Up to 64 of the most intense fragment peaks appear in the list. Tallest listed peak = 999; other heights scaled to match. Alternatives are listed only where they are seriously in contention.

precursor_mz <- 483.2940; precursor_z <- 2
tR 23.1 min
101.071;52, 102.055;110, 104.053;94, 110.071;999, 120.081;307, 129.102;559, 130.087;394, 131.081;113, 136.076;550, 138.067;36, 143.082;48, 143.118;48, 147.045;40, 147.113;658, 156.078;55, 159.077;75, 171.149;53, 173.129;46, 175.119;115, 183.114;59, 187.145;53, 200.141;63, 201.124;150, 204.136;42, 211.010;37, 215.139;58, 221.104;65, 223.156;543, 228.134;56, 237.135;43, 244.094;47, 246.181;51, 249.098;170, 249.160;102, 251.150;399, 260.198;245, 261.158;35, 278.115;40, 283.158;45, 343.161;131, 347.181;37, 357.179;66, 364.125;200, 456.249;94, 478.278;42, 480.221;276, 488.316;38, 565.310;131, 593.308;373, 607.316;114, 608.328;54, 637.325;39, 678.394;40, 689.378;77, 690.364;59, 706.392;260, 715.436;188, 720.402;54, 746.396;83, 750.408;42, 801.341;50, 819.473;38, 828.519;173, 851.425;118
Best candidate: HIINELVK
Conf.: 90%
Molecular formula: C44H76N12O12 | Precursor mass error: +3.0 ppm | Cleavages seen: 6 of 7 | Residues the ladder does not order: I3-N4
Ion assignments: 102.055 -> imm E | 110.071 -> imm H | 129.102 -> y1-18 | 130.087 -> y1-17 | 147.113 -> y1 | 223.156 -> a2 | 246.181 -> y2 | 251.150 -> b2 | 357.179 -> int. INE | 456.249 -> int. NELV | 478.278 -> b4 | 607.316 -> b5 | 715.436 -> y6 | 720.402 -> b6 | 819.473 -> b7 | 828.519 -> y7

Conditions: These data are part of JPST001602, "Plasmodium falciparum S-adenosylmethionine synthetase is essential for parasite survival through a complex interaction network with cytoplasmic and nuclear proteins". The sample: organism: Plasmodium falciparum; strain: NF54; extract: streptavidin pull-down of biotinylated proteins; method: nanoLC-MS/MS Orbitrap Exploris 480 DDA positive mode. Enzyme: trypsin. The experiment used HCD for fragmentation.